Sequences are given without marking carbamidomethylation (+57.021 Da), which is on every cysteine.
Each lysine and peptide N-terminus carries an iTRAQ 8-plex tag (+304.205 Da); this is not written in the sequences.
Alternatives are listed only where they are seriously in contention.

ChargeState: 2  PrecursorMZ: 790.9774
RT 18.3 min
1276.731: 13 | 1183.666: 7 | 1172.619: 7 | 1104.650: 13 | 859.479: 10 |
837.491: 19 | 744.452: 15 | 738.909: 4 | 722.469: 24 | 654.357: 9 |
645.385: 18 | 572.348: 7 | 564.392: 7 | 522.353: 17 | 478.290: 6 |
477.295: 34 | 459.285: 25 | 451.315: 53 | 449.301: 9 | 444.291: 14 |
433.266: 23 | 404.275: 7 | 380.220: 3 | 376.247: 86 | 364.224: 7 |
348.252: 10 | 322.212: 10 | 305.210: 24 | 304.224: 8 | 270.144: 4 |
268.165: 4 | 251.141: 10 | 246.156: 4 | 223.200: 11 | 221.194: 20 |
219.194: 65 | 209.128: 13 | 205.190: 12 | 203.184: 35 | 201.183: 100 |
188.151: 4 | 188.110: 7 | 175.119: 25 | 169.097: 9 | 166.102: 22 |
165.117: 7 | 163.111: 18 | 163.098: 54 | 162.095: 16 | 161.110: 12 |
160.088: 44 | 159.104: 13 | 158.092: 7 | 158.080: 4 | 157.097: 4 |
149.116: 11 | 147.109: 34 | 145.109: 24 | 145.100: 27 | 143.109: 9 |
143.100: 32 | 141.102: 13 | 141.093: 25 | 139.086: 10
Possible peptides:
- ATPAVN(deam)TVAK: very strong
Chemical formula: C56[13C]14H121N17[15N]2O21 | Calculated mass: 1579.9395 Da | Precursor mass error: +0.5 ppm | Explained intensity: 31% | Cleavages seen: 7 of 9 | Source protein: Carbonic anhydrase (MAE_36580, B0JNQ0) | Organism: Microcystis aeruginosa | Measured neutral mass: 1579.940 Da | Order not shown by the fragments: P3-A4, T7-V8
Annotation: [(268.17, "internal-PAV"), (270.14, "internal-TPA"), (305.21, "whole tag"), (348.25, "a1"), (376.25, "b1"), (449.30, "a2"), (451.32, "y1"), (459.29, "b2-H2O"), (477.30, "b2"), (522.35, "y2"), (645.39, "b4"), (722.47, "y4"), (744.45, "b5"), (837.49, "y5"), (859.48, "b6"), (1104.65, "y8")]

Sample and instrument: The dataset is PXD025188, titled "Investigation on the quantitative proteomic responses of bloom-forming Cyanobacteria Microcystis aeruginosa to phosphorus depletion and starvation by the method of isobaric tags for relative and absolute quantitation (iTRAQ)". Sample from Microcystis aeruginosa. The study asks how phosphorus limitation changes the proteome of the bloom-forming cyanobacterium Microcystis aeruginosa FACHB-905 and its microcystin production. Cultures were grown for 7 days at 5.4, 0.054 or 0 mg/L phosphorus, and biological replicates were combined in one 8-plex iTRAQ experiment. The runs are the 15 SCX fractions of that single labelled mixture. Cells ground in liquid nitrogen, TCA/acetone precipitation, SDT lysis, FASP trypsin digestion, 8-plex iTRAQ labelling, pooled, SCX fractionation into 15 fractions, C18 nanoLC-MS/MS (60 min) on Q Exactive, positive mode, top-10 HCD. Sample details: strain: FACHB-905; material: cells; medium: BG-11 with varied phosphorus; time: 7 days; mixed conditions: phosphorus 5.4 mg/L (2 replicates), 0.054 mg/L (3 replicates), 0 mg/L (3 replicates); fraction: SCX fraction 5. Cleaved with trypsin. Acquisition: HCD on Q Exactive HF.